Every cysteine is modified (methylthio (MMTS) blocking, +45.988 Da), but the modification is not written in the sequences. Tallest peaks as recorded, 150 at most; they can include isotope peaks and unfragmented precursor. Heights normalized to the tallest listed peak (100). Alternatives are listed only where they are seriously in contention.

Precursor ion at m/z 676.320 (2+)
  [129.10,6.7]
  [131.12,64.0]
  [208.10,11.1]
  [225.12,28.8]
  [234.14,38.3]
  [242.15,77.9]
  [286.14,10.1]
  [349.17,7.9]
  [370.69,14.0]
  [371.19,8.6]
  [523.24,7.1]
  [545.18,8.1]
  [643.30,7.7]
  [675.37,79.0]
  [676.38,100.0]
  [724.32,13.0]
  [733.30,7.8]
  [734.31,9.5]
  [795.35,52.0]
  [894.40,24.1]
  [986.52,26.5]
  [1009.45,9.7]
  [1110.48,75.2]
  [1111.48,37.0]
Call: LQTDVANSSSN[+0.9840]SK
Reliability: 0.98
Close rivals: none close
PTMs: deamidation on N11
Monoisotopic mass: 1350.6263 Da
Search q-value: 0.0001
Precursor neutral mass: 1350.625 Da
Labelled peaks: [(129.10, "y(1)-H2O"), (225.12, "b(2)-NH3"), (234.14, "y(2)"), (242.15, "b(2)"), (286.14, "int. DVA"), (349.17, "y(3)"), (523.24, "y(5)"), (724.32, "y(7)"), (795.35, "y(8)"), (894.40, "y(9)"), (1009.45, "y(10)"), (1110.48, "y(11)"), (1111.48, "y(11) M+1")]

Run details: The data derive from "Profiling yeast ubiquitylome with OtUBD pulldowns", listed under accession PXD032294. This one is from Saccharomyces cerevisiae. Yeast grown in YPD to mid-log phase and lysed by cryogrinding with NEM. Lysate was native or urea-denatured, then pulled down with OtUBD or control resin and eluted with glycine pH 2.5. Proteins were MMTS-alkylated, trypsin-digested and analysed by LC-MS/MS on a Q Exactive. Sample details: material: whole cell lysate, affinity pulldown eluate; medium: YPD; time: mid-exponential phase. The digest was prepared with trypsin. MS used: Q Exactive.